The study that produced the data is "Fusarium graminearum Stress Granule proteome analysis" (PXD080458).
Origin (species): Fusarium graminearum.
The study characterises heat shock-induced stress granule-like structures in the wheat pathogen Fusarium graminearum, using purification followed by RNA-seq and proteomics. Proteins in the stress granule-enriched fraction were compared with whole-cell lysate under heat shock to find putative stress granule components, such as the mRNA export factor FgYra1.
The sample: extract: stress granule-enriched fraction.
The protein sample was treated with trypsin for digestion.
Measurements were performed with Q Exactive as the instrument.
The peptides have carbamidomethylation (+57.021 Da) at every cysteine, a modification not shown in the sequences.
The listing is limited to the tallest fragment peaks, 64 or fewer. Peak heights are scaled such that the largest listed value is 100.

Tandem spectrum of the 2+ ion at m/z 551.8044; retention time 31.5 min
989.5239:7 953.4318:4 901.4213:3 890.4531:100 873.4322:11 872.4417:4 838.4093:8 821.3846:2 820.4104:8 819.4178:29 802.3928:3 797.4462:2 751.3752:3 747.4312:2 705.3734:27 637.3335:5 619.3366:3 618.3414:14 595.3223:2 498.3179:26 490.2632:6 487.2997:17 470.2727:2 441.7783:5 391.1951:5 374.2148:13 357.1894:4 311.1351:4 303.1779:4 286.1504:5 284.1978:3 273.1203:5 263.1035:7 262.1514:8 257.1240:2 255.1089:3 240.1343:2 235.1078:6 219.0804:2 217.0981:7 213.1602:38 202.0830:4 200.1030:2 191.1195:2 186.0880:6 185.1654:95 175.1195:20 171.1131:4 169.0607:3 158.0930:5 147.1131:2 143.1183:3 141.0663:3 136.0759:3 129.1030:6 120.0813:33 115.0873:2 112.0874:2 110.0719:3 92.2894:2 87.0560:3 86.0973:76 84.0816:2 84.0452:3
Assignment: LVANSMLAQR
Probability: 99%
Calculated mass: 1101.5965 Da; Precursor error: -2.0 ppm; Matched intensity: 74%; Bond coverage: 9 of 9; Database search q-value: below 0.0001; Source protein: UDP-glucose 6-dehydrogenase (FUG_LOCUS72710, A0A2H3GBE5); Residues: 260-269; Measured neutral mass: 1101.594 Da; Residues the ladder does not order: none
Peaks accounted for:
| m/z | ion |
|---|---|
| 175.1195 | y1+ |
| 303.1779 | y2+ |
| 374.2148 | y3+ |
| 487.2997 | y4+ |
| 618.3414 | y5+ |
| 705.3734 | y6+ |
| 819.4178 | y7+ |
| 890.4531 | y8+ |
| 989.5239 | y9+ |
| 213.1602 | b2+ |
| 284.1978 | b3+ |
| 158.0930 | y1-NH3+ |
| 286.1504 | y2-NH3+ |
| 357.1894 | y3-NH3+ |
| 470.2727 | y4-NH3+ |
| 802.3928 | y7-NH3+ |
| 872.4417 | y8-H2O+ |
| 873.4322 | y8-NH3+ |
| 185.1654 | a2+ |
| 143.1183 | internal VA-CO |
| 171.1131 | internal VA |
| 186.0880 | internal AN |
| 200.1030 | internal AQ |
| 202.0830 | internal NS |
| 219.0804 | internal SM |
| 255.1089 | internal ANS-H2O |
| 273.1203 | internal ANS |
| 84.0452 | immonium Q-NH3 |
| 86.0973 | immonium L/I |
| 87.0560 | immonium N |
| 112.0874 | immonium R-NH3 |